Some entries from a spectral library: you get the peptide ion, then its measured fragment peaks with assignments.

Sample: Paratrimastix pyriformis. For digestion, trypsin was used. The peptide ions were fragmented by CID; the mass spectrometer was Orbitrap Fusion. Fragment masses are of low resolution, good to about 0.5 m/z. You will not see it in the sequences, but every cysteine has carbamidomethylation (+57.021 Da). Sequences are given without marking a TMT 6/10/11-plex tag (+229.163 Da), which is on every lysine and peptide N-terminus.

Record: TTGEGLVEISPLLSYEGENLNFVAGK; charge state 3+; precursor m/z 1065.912
376.2|9.5 "y1"
433.4|36.1 "y2"
434.4|8.8 "y2 iso1"
504.4|44.9 "y3"
505.4|10.0 "y3 iso1"
600.1|7.3
603.3|29.8 "y4"
604.6|11.2
639.5|9.8 "y10²⁺"
714.2|10.5 "b12²⁺"
750.4|16.3 "y5"
751.5|8.2 "y5 iso1"
770.4|9.9 "b6-H2O or b13²⁺"
788.3|8.6 "b6"
791.2|8.8
828.7|10.4 "y13²⁺"
864.5|41.9 "y6"
865.6|31.4
883.9|6.9
886.5|7.3 "b15-H2O²⁺"
887.6|40.9 "b7"
888.6|22.0 "b7 iso1"
890.5|8.0
977.7|6.4 "y7"
978.6|7.0
982.5|8.6
991.1|18.1
1004.1|6.4
1007.5|7.3
1016.6|7.2 "b8"
1017.7|11.6
1018.6|6.5
1034.8|8.7
1048.7|7.7
1055.0|21.6
1091.6|11.8 "y8"
1092.7|11.0
1129.7|51.2 "b9"
1130.7|46.8
1131.8|10.2
1167.4|100.0
1198.8|6.5 "b10-H2O"
1199.8|10.0
1216.9|32.6 "b10"
1217.9|25.0 "b10 iso1"
1218.9|9.3
1235.8|12.9
1277.9|20.4 "y10"
1278.8|13.7 "y10 iso1"
1297.6|43.2 "b22²⁺"
1298.4|47.8
1338.6|7.6
1347.7|37.8
1383.3|32.8
1399.6|6.7
1407.9|8.6
1411.8|6.4
1540.1|15.5 "b13"
1541.0|12.6 "b13 iso1"
1542.0|11.4
1564.9|6.4
1570.1|8.9 "y12"
1627.9|6.6
1658.0|7.7
ID confidence: near certain